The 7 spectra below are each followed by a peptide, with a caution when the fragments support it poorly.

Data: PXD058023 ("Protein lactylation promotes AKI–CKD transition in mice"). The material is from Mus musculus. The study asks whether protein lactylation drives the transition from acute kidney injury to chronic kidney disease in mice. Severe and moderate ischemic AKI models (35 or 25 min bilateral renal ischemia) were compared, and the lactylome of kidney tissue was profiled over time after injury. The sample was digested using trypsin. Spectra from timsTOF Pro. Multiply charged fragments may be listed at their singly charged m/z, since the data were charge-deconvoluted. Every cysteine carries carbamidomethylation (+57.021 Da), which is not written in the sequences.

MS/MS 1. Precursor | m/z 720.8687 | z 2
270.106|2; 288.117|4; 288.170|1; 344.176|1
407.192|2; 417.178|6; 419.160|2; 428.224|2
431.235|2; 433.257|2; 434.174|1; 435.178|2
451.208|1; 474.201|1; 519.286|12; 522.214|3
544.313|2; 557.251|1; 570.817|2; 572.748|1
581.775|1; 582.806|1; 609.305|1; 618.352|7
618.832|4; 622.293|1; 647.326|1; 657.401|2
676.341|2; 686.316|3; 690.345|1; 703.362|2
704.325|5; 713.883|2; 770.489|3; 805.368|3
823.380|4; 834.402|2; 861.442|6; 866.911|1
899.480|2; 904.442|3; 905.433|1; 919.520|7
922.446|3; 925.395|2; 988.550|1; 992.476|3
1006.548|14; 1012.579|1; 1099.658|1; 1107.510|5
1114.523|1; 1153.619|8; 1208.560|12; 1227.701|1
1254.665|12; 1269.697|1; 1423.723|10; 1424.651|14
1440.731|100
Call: ADTFSK[Lactyl]TVSSGLR (0.90)
Modified residues: lactylation on K6; Mass error: -1.9 ppm; Species: Mus musculus
Annotation: y5 = 519.286 | y6 = 618.352 | y8 = 919.520 | y9 = 1006.548 | y10 = 1153.619 | y11 = 1254.665 | b3 = 288.117 | b5 = 522.214 | b7 = 823.380 | b8 = 922.446 | y9-18 = 988.550 | y11-18^2+ = 618.832 | y12-18^2+ = 676.341 | b3-18 = 270.106 | b4-18 = 417.178 | b6-18 = 704.325 | b7-18 = 805.368 | b8-18 = 904.442 | b8-17 = 905.433 | parent = 1440.731

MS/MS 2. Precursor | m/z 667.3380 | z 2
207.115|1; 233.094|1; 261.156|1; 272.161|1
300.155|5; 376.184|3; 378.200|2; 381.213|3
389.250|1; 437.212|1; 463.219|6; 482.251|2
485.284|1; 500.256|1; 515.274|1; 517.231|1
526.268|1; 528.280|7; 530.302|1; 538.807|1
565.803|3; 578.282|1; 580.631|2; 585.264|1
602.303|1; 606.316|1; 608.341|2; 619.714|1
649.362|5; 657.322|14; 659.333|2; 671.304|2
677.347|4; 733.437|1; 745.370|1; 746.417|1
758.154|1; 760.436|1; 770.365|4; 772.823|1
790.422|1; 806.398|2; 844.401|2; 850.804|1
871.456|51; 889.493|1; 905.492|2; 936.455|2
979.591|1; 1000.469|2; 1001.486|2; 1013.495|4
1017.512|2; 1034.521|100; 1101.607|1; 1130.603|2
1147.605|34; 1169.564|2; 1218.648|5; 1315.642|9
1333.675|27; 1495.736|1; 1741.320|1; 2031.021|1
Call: DAIYK[hydroxyisobutyryl]EFSFK (0.90)
Modified residues: hydroxyisobutyrylation on K5; Mass error: +1.0 ppm; Species: Mus musculus
Annotation: y3 = 381.213 | y4 = 528.280 | y5 = 657.322 | y6 = 871.456 | y7 = 1034.521 | y8 = 1147.605 | y9 = 1218.648 | b3 = 300.155 | b4 = 463.219 | b5 = 677.347 | b6 = 806.398 | a3 = 272.161 | parent = 1333.675 | int YK[hydroxyisobutyryl] = 378.200 | int K[hydroxyisobutyryl]EFS = 578.282

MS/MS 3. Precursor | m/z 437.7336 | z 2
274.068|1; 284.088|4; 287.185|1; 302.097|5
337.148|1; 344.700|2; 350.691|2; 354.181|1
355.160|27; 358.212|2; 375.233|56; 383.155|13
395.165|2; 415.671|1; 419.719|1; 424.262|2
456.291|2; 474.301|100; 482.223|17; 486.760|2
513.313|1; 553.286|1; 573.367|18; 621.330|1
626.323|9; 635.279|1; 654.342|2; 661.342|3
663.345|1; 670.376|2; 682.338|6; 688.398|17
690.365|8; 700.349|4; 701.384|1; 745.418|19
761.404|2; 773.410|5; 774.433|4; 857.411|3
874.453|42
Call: EGDVVK[Lactyl]R (0.75); none of these (0.25)
Annotation: y2 = 375.233 | y3 = 474.301 | y4 = 573.367 | y4^2+ = 287.185 | y5 = 688.398 | y5^2+ = 344.700 | y6 = 745.418 | b3 = 302.097 | b6 = 700.349 | y3-18 = 456.291 | b3-18 = 284.088 | b4-18 = 383.155 | b5-18 = 482.223 | b6-18 = 682.338 | parent = 874.453

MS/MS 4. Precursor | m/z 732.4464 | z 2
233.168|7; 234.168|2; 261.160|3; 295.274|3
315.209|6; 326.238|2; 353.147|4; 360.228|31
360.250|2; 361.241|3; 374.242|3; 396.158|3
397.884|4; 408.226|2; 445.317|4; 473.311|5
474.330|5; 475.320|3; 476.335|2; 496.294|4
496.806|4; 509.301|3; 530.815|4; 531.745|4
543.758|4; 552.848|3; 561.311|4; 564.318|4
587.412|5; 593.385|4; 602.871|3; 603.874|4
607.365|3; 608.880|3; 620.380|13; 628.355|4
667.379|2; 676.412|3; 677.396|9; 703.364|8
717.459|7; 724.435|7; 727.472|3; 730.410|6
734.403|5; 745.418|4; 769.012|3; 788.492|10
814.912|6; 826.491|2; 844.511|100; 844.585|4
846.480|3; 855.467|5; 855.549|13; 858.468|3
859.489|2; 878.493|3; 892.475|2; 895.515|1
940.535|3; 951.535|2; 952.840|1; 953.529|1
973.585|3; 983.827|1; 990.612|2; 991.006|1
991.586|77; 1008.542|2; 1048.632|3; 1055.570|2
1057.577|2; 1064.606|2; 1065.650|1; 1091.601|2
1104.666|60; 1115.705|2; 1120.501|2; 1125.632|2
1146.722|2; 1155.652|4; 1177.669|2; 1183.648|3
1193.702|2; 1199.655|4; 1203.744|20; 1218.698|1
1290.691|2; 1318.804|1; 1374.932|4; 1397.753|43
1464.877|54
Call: LFVLFGAEILK[hydroxyisobutyryl]K (0.80); LFVLFGAEILKK[hydroxyisobutyryl] (0.10)
Too few site-determining ions to place the modification firmly.
Species: Mus musculus
Annotation, assuming the first: y2 = 361.241 | y3 = 474.330 | y4 = 587.412 | y7 = 844.511 | y8 = 991.586 | y8^2+ = 496.294 | y9 = 1104.666 | y10 = 1203.744 | b2 = 261.160 | b3 = 360.228 | b4 = 473.311 | b5 = 620.380 | b6 = 677.396 | y7-18 = 826.491 | y8-18 = 973.585 | a2 = 233.168 | a4 = 445.317

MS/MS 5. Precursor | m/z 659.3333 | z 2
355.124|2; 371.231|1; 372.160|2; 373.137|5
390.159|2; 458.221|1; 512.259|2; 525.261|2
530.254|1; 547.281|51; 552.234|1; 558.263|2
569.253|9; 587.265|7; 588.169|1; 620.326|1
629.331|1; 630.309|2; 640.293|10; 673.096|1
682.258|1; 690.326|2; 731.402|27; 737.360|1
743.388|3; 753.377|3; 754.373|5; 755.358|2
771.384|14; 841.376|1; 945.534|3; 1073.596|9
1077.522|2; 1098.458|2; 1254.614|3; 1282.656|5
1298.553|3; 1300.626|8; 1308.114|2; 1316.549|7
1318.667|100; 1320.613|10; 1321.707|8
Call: EDQK[hydroxyisobutyryl]ALPTSSR (0.40); none of these (0.60)
Annotation: y5 = 547.281 | y7 = 731.402 | y8 = 945.534 | y9 = 1073.596 | b3 = 373.137 | b4 = 587.265 | b6 = 771.384 | y5-17 = 530.254 | b3-18 = 355.124 | b4-18 = 569.253 | b5-18 = 640.293 | b6-18 = 753.377 | a6 = 743.388 | int DQK[hydroxyisobutyryl] = 458.221

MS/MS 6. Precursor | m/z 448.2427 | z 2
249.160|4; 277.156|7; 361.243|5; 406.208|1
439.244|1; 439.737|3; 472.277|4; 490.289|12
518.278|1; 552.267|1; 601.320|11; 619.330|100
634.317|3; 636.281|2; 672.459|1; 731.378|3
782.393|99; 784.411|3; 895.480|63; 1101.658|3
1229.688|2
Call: LYGSNK[hydroxyisobutyryl]K (0.50); YIETELK (0.25); none of these (0.25)
The fragments do not clearly separate these candidates.
Annotation, assuming the first: y2 = 361.243 | y5 = 619.330 | y6 = 782.393 | b2 = 277.156 | y5-18 = 601.320 | b6-18 = 731.378 | a2 = 249.160 | parent-18^2+ = 439.244 | parent-17^2+ = 439.737

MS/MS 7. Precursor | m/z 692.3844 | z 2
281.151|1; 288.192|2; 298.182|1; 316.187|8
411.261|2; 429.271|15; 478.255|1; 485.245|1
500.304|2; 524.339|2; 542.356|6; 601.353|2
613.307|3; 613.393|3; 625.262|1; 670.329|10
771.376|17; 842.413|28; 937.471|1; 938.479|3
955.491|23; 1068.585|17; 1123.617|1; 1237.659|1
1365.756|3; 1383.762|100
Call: TK[hydroxyisobutyryl]ILATGGASHNK (0.90)
Modified residues: hydroxyisobutyrylation on K2; Mass error: +1.8 ppm; Species: Mus musculus
Annotation: y4 = 485.245 | y6 = 613.307 | y7 = 670.329 | y8 = 771.376 | y9 = 842.413 | y10 = 955.491 | y10^2+ = 478.255 | y11 = 1068.585 | b2 = 316.187 | b3 = 429.271 | b4 = 542.356 | b5 = 613.393 | b11 = 1123.617 | b12 = 1237.659 | y10-17 = 938.479 | b3-18 = 411.261 | a2 = 288.192 | parent = 1383.762